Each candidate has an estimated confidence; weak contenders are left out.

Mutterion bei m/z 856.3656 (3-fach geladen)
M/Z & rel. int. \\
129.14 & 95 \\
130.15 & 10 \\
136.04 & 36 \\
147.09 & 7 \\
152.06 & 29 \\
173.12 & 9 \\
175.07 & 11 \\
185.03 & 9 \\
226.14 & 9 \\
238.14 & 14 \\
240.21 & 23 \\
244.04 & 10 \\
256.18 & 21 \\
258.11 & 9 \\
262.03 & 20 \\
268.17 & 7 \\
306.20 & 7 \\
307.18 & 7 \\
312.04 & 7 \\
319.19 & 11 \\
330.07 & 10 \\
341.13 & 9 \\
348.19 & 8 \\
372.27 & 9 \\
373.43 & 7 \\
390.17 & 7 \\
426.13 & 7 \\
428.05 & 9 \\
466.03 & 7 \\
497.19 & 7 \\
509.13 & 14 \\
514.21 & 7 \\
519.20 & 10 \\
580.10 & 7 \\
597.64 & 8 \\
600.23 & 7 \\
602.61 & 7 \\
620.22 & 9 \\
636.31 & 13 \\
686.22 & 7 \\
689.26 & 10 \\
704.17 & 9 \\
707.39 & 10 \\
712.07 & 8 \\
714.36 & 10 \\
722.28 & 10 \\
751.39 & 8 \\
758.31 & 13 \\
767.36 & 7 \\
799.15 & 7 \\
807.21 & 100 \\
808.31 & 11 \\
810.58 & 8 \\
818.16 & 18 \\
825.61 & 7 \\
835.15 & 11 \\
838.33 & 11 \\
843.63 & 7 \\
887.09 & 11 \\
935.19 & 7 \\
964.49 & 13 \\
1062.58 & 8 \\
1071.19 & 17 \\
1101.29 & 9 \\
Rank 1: AEKPSALNSEEET(ph)HEQSTEQDK
Confidence in the match: low, 60%
Competing matches: AEKPSALNS(ph)EEETHEQSTEQDK (very low, 20%); AEKPS(ph)ALNSEEETHEQSTEQDK (very low, 20%)
Taxon: Mus musculus
Assignments (first sequence): 147.09 [y_1 +K]; 262.03 [y_2 +D]; 390.17 [y_3 +Q]; 519.20 [y_4 +E]; 620.22 [y_5 +T]; 707.39 [y_6 +S]; 964.49 [y_8 +EQ]; 1101.29 [y_9 +H]; 426.13 [b_4]; 129.14 [y_1-H2O]; 244.04 [y_2-H2O]; 689.26 [y_6-H2O]; 887.09 [y_15-H3PO4^2]; 1062.58 [y_18-H2O^2]; 312.04 [b_3-NH3]; 173.12 [a_2]; 835.15 [y_7 or y_13^2]; 1071.19 [y_19-H3PO4^2 or y_18^2]

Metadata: Species sampled: Mus musculus. Note that the instrument was Orbitrap Fusion Lumos. Fragment masses are of low resolution, good to about 0.5 m/z.